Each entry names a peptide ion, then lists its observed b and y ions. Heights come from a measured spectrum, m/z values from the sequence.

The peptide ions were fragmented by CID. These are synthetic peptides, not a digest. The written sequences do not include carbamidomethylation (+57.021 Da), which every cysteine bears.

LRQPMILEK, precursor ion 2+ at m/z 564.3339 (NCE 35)
[251.665, 23] "y4(2+)";[270.192, 114] "b2";[276.155, 250] "y2";[313.676, 45] "b5(2+)"
[317.186, 23] "y5(2+)";[365.712, 45] "y6(2+)";[370.218, 91] "b6(2+)";[389.239, 386] "y3"
[398.251, 159] "b3";[426.760, 159] "b7(2+)";[429.741, 45] "y7(2+)";[491.281, 159] "b8(2+)"
[495.304, 45] "b4";[502.324, 159] "y4";[507.792, 114] "y8(2+)";[626.344, 250] "b5"
[633.364, 45] "y5";[730.417, 205] "y6";[739.428, 818] "b6";[852.512, 1000] "b7"
[858.475, 91] "y7";[981.555, 955] "b8"

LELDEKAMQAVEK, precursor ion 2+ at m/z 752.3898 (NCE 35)
[243.134, 120] "b2";[276.155, 100] "y2";[356.218, 40] "b3";[375.224, 70] "y3"
[446.261, 130] "y4";[452.750, 20] "y8(2+)";[471.245, 100] "b4";[517.271, 170] "y9(2+)"
[565.282, 40] "b10(2+)";[574.320, 170] "y5";[600.288, 110] "b5";[614.816, 20] "b11(2+)"
[631.326, 1000] "y11(2+)";[679.337, 30] "b12(2+)";[695.848, 180] "y12(2+)";[705.360, 270] "y6"
[728.383, 80] "b6";[776.397, 540] "y7";[799.420, 130] "b7";[904.492, 330] "y8"
[930.460, 100] "b8";[1033.535, 310] "y9";[1058.519, 80] "b9";[1129.556, 90] "b10"
[1148.562, 180] "y10";[1228.624, 180] "b11";[1261.646, 120] "y11";[1357.667, 110] "b12"

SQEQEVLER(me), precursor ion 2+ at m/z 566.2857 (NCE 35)
[189.135, 70] "y1";[216.098, 290] "b2";[318.177, 200] "y2";[345.140, 140] "b3"
[431.261, 430] "y3";[458.740, 40] "y7(2+)";[473.199, 140] "b4";[522.770, 70] "y8(2+)"
[530.330, 300] "y4";[602.242, 140] "b5";[659.372, 320] "y5";[701.310, 170] "b6"
[787.431, 400] "y6";[814.394, 110] "b7";[916.473, 1000] "y7";[943.437, 90] "b8"

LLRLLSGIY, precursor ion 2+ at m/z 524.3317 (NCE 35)
[182.081, 240] "y1";[227.175, 30] "b2";[295.165, 40] "y2";[352.187, 40] "y3"
[377.253, 130] "b7(2+)";[383.277, 50] "b3";[411.248, 70] "y7(2+)";[433.795, 570] "b8(2+)"
[439.219, 140] "y4";[467.790, 50] "y8(2+)";[496.361, 120] "b4";[552.303, 10] "y5"
[609.445, 260] "b5";[665.387, 50] "y6";[696.477, 120] "b6";[753.498, 230] "b7"
[821.488, 70] "y7";[866.582, 1000] "b8";[934.572, 10] "y8"

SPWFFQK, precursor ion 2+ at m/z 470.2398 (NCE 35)
[147.113, 90] "y1";[185.092, 260] "b2";[275.171, 130] "y2";[285.158, 30] "y4(2+)"
[371.171, 240] "b3";[378.197, 630] "y5(2+)";[422.240, 320] "y3";[426.724, 1000] "y6(2+)"
[518.240, 120] "b4";[569.308, 600] "y4";[665.308, 120] "b5";[755.388, 730] "y5"
[793.367, 120] "b6";[852.440, 30] "y6"

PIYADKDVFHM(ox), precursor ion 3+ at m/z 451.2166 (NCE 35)
[166.053, 60] "y1";[211.144, 160] "b2";[303.112, 60] "y2";[332.642, 20] "y5(2+)"
[374.207, 50] "b3";[396.689, 120] "y6(2+)";[402.200, 130] "b7(2+)";[445.245, 130] "b4"
[489.721, 100] "y8(2+)";[525.269, 10] "b9(2+)";[549.249, 90] "y4";[560.271, 100] "b5"
[571.253, 1000] "y9(2+)";[593.798, 140] "b10(2+)";[627.795, 180] "y10(2+)";[664.276, 130] "y5"
[688.366, 40] "b6";[907.398, 10] "y7"